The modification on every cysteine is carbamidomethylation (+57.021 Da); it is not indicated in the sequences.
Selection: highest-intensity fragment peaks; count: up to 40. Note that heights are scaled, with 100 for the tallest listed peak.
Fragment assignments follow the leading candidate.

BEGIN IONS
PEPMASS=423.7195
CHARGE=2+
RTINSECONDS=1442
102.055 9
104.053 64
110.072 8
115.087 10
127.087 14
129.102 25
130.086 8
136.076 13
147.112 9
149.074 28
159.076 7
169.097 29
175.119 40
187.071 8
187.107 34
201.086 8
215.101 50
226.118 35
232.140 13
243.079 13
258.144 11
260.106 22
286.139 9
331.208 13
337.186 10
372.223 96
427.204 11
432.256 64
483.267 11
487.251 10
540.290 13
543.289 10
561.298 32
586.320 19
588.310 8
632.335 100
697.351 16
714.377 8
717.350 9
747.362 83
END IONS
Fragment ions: 175.119 y1, 232.140 y2, 331.208 y3, 432.256 y4, 561.298 y5, 632.335 y6, 747.362 y7, 215.101 b2, 286.139 b3, 543.289 y5-H2O, 187.107 a2, 258.144 a3, 159.076 int. DA-CO, 187.071 int. DA, 201.086 int. AE, 102.055 imm E
Shortlist:
1. VDAETVGR (very high)
Mods: none | Elemental formula: C34H59N11O14 | Monoisotopic mass: 845.4243 Da | Intensity explained: 50% | Bonds covered: 7 of 7 | Species: Homo sapiens | Neutral mass: 845.424 Da

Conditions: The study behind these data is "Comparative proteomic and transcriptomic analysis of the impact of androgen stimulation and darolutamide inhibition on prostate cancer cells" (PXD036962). The sample comes from Homo sapiens. Recorded for this sample: strain: VCaP; material: prostate cancer cell line. Enzyme: trypsin. Data were collected with HCD fragmentation on Q Exactive Plus.